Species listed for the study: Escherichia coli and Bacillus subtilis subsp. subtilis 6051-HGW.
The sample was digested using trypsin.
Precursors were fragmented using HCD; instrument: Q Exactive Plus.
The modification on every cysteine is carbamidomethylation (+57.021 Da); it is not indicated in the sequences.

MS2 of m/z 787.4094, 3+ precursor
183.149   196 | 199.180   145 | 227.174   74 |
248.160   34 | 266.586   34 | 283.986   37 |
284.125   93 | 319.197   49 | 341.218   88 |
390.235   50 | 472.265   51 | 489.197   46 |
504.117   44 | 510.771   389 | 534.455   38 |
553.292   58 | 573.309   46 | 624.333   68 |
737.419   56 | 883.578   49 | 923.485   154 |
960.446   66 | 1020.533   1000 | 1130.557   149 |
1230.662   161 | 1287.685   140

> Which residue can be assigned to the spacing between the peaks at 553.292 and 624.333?
The difference is 71.041, which corresponds to alanine (A), residue mass 71.037.

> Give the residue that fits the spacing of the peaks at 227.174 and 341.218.
A gap of 114.044 fits asparagine (N), residue mass 114.043.

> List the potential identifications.
IINMTSGQDLGPLPGELAYAATK
Confidence: almost certain, 99%

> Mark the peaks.
248.160 = y2, 319.197 = y3, 390.235 = y4, 553.292 = y5, 624.333 = y6, 737.419 = y7, 923.485 = y9, 1020.533 = y10, 510.771 = y10(2+), 1230.662 = y12, 1287.685 = y13, 227.174 = b2, 341.218 = b3, 573.309 = b5, 960.446 = b9, 1130.557 = b11, 199.180 = a2, 284.125 = internal PGE

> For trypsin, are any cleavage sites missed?
None.

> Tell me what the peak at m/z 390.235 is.
For m/z 390.235, the assignment is y4: the last 4 residues (AATK), charge 1+.